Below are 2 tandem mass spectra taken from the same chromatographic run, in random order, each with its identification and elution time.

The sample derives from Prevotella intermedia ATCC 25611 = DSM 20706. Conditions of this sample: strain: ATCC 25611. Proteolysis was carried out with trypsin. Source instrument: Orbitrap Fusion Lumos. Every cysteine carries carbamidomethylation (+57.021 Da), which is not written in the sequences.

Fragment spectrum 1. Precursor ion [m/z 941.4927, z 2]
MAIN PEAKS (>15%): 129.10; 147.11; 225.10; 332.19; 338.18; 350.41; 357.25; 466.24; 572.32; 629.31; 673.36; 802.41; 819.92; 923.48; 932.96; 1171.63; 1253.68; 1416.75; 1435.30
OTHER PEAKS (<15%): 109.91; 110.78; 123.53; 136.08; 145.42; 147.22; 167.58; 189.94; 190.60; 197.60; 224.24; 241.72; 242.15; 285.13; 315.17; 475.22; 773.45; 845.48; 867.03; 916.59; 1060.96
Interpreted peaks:
  147.11 y1+ +K
  332.19 y3+ +QG
  673.36 y6+ +NNI
  802.41 y7+ +E
  1253.68 y12+
  1416.75 y13+ +Y
  225.10 b2+ +SH
  338.18 b3+ +L
  466.24 b4+ +Q
  629.31 b5+ +Y
  129.10 y1-H2O+
  315.17 y3-NH3+
  242.15 LQ internal
  136.08 imm. Y
Best hit: SHLQYPAVAIENNIQGK
ID confidence: high
Also possible: none in contention
Recorded at 33.5 min

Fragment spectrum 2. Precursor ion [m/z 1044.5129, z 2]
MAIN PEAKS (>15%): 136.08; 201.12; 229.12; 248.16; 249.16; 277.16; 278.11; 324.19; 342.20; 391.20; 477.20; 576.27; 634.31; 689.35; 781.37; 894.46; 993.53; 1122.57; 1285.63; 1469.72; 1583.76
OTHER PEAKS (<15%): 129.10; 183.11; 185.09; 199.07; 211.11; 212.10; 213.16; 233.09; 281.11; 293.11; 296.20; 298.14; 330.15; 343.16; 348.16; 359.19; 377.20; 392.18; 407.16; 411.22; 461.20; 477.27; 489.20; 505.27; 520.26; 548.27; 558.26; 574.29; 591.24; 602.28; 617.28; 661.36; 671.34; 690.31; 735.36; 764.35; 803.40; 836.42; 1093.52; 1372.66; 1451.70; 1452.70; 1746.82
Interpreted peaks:
  248.16 y2+ +TK
  377.20 y3+ +E
  520.26 y4+ +E(me)
  634.31 y5+ +N
  781.37 y6+ +F
  894.46 y7+ +L
  993.53 y8+ +V
  1122.57 y9+ +E
  1285.63 y10+ +Y
  1372.66 y11+ +S
  1469.72 y12+ +P
  735.36 y12++
  1583.76 y13+ +N
  1746.82 y14+ +Y
  229.12 b2+ +EV
  342.20 b3+ +L
  505.27 b4+ +Y
  803.40 b7+ +NPS
  129.10 y1-H2O+
  359.19 y3-H2O+
  617.28 y5-NH3+
  764.35 y6-NH3+
  1451.70 y12-H2O+
  1452.70 y12-NH3+
  211.11 b2-H2O+
  324.19 b3-H2O+
  602.28 b5-NH3+
  201.12 a2+
  477.27 a4+
  185.09 PS internal
  212.10 NP internal
  213.16 VL internal
  249.16 LY-CO internal
  277.16 LY internal
  278.11 YN internal
  293.11 YE internal
  330.15 PSY-H2O internal
  348.16 PSY internal
  391.20 LYN internal
  392.18 YEV internal
  477.20 PSYE internal
  576.27 PSYEV internal
  689.35 PSYEVL internal
  136.08 imm. Y
Best hit: EVLYNPSYEVLFNE(me)ETK
ID confidence: fairly high
Also possible: none in contention
Recorded at 49.5 min